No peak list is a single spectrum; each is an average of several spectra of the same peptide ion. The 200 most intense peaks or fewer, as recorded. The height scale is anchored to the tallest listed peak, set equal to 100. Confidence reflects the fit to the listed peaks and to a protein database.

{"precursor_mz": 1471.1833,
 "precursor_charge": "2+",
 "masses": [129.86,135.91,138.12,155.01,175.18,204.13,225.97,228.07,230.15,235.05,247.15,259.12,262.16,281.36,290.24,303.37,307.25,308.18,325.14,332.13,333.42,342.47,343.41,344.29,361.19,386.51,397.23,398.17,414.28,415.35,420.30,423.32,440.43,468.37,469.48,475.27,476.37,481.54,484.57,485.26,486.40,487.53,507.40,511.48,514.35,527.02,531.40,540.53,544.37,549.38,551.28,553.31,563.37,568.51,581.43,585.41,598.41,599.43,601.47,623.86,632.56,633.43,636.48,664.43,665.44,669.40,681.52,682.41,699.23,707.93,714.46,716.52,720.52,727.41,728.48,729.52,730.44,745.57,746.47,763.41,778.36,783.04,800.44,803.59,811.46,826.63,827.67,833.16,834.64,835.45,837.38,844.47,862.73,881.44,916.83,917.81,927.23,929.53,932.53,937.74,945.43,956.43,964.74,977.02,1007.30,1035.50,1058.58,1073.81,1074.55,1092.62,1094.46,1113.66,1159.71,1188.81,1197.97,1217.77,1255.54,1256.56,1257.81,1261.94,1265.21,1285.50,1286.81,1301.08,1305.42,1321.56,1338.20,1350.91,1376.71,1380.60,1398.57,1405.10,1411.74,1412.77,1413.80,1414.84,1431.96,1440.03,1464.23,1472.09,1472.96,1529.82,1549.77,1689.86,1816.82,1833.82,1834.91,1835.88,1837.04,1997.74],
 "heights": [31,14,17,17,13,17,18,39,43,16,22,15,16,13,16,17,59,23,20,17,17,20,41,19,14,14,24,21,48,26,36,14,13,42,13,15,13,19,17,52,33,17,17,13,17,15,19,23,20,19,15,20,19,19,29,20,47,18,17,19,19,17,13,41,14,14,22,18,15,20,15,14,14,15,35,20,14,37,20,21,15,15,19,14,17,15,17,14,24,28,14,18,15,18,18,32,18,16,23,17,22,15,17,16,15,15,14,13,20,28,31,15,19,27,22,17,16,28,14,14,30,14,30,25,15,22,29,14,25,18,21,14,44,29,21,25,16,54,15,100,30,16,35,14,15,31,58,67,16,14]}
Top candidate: DNLAALM[Oxidation]VTYPSTHGVYEEGIDEIC[Carbamidomethyl]K, probability 0.99
Monoisotopic mass: 2940.3521 Da | Explained intensity: 27% | Cleavages seen: 16 of 25 | Order not shown by the fragments: D1-N2, L3-A4, P11-H14, G15-V16, G20-I21, C25-K26
Interpreted peaks: 307.25 -> y2 | 420.30 -> y3 | 549.38 -> y4 | 664.43 -> y5 | 834.64 -> y7 | 1092.62 -> y9 | 1255.54 -> y10 | 1411.74 -> y12 | 1833.82 -> y16 | 917.81 -> y16^2+ | 230.15 -> b2 | 414.28 -> b4 | 485.26 -> b5 | 598.41 -> b6 | 745.57 -> b7 | 844.47 -> b8 | 945.43 -> b9 | 290.24 -> y2-17 | 1074.55 -> y9-18 | 325.14 -> b3-18 | 397.23 -> b4-17 | 468.37 -> b5-17 | 581.43 -> b6-17 | 727.41 -> b7-18 | 728.48 -> b7-17 | 469.48 -> b5-17 iso1 | 599.43 -> b6 iso1 | 665.44 -> y5 iso1 | 729.52 -> b7-17 iso1 | 746.47 -> b7 iso1 | 1412.77 -> y12 iso1

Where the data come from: Taxon: Zea mays. The experiment used HCD for fragmentation. Low-resolution MS/MS; allow 0.5 m/z on fragment masses.